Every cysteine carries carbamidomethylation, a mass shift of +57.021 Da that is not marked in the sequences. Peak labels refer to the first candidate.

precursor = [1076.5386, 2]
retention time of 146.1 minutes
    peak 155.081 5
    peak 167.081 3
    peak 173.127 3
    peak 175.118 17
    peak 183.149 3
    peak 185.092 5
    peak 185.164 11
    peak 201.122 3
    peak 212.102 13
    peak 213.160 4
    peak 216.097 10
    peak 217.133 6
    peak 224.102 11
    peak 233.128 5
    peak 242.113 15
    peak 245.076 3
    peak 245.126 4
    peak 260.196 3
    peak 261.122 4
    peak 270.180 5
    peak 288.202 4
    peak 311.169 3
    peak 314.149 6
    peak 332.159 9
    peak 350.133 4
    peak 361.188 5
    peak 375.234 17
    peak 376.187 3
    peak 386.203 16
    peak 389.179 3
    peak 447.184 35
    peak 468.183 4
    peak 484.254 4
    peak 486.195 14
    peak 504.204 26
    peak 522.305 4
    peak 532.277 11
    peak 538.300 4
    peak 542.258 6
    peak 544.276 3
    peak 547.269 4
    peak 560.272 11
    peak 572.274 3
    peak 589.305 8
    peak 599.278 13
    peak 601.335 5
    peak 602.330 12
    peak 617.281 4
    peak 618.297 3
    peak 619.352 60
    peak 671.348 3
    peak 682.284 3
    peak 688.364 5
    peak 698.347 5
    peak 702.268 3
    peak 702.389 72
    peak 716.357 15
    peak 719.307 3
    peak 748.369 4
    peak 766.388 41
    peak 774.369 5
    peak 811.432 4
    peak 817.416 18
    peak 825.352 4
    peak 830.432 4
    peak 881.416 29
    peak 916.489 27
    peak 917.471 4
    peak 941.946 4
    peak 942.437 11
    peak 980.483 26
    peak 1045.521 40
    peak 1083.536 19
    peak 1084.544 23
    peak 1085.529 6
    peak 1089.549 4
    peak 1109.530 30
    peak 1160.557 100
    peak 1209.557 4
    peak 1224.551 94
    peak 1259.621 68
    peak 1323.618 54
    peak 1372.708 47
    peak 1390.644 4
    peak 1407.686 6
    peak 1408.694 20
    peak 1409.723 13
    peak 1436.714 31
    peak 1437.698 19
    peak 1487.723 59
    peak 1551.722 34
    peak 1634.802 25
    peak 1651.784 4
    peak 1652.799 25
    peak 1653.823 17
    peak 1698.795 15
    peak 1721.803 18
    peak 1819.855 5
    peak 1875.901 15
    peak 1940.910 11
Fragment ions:
y1: 175.118
y2: 288.202
y3: 375.234
y4: 522.305
y5: 619.352
y6: 766.388
y7: 881.416
y8: 980.483
y9: 1109.530
y10: 1224.551
y11: 1323.618
y12: 1436.714
y13: 1551.722
y14: 1698.795
y16^2+: 941.946
b2: 213.160
b3: 270.180
b6: 601.335
b7: 716.357
y5-NH3: 602.330
y6-CH4SO: 702.389
y7-CH4SO: 817.416
y8-CH4SO: 916.489
y9-CH4SO: 1045.521
y10-CH4SO: 1160.557
y11-CH4SO: 1259.621
y12-CH4SO: 1372.708
y13-CH4SO: 1487.723
y14-CH4SO: 1634.802
y17-CH4SO: 1875.901
b7-H2O: 698.347
b8-H2O: 811.432
a2: 185.164
a7: 688.364
internal GPS-H2O: 224.102
internal GPS: 242.113
internal PSF-H2O: 314.149
internal PSF: 332.159
internal SFD: 350.133
internal FDL: 376.187
internal GPSF: 389.179
internal PSFD: 447.184
internal PSFDL: 560.272
Proposed peptide: VLGPSFDLVDEVDM[Oxidation]PFSIR
Probability: 99%
Other possibilities: nothing close
Mods: oxidation on M14 | Calculated monoisotopic mass: 2151.0558 Da | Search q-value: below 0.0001 | Protein match: Potassium channel subfamily K member 9,Potassium channel subfamily K member 10,Potassium channel subfamily K member 16 (MEDL_19329, A0A8S3RDV3) | Species: Mytilus edulis | Neutral mass: 2151.063 Da | Order taken from the database: V1-L2, P4-S5

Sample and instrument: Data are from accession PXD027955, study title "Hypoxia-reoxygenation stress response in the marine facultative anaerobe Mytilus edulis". organism=Mytilus edulis. The sample: material: digestive gland mitochondria; extract: phosphoprotein enrichment; treatment: normoxic control. The digestion used trypsin. MS instrument: Q Exactive.